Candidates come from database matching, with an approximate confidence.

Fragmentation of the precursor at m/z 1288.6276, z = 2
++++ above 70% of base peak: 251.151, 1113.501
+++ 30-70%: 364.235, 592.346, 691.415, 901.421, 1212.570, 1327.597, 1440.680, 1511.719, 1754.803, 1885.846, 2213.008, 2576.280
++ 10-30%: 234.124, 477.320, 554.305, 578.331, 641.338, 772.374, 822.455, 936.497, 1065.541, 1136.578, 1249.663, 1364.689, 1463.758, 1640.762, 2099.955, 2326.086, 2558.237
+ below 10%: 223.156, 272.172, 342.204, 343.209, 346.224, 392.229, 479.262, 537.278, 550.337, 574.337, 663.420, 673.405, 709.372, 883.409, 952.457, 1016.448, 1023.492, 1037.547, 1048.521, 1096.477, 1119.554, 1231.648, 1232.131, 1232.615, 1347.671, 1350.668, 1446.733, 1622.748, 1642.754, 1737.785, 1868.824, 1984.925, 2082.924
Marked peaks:
mz,ion
272.172,y2+
343.209,y3+
554.305,y5+
641.338,y6+
772.374,y7+
901.421,y8+
1016.448,y9+
1113.501,y10+
1212.570,y11+
1327.597,y12+
1440.680,y13+
1511.719,y14+
1640.762,y15+
1754.803,y16+
1885.846,y17+
1984.925,y18+
2099.955,y19+
2213.008,y20+
251.151,b2+
364.235,b3+
477.320,b4+
592.346,b5+
691.415,b6+
822.455,b7+
936.497,b8+
1065.541,b9+
1136.578,b10+
1249.663,b11+
1364.689,b12+
1463.758,b13+
537.278,y5-NH3+
883.409,y8-H2O+
1096.477,y10-NH3+
1622.748,y15-H2O+
1737.785,y16-NH3+
1868.824,y17-NH3+
2082.924,y19-NH3+
346.224,b3-H2O+
574.337,b5-H2O+
673.405,b6-H2O+
1048.521,b9-NH3+
1119.554,b10-NH3+
1231.648,b11-H2O+
1347.671,b12-NH3+
1446.733,b13-NH3+
223.156,a2+
663.420,a6+
1037.547,a9+
342.204,int. ILD
479.262,int. HILD
Top hit: LHILDVMNEAIDVPDEMSPNAPR (very high, 99%)
Mods: none | Elemental formula: C110H178N30O37S2 | Calculated mass: 2575.2411 Da | Precursor error: -0.2 ppm | Source protein: Polyribonucleotide nucleotidyltransferase (pnp, A0ABY3YWZ8) | Neutral mass: 2575.241 Da

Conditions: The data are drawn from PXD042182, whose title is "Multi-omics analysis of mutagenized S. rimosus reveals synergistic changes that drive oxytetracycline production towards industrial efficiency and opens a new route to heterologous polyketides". Derived from Streptomyces rimosus subsp. rimosus. Sample conditions: material: cells. Protein cleavage by trypsin. Analysis was carried out on Q Exactive HF. Processing: isotope clusters collapsed and converted to charge 1; other peaks left as measured.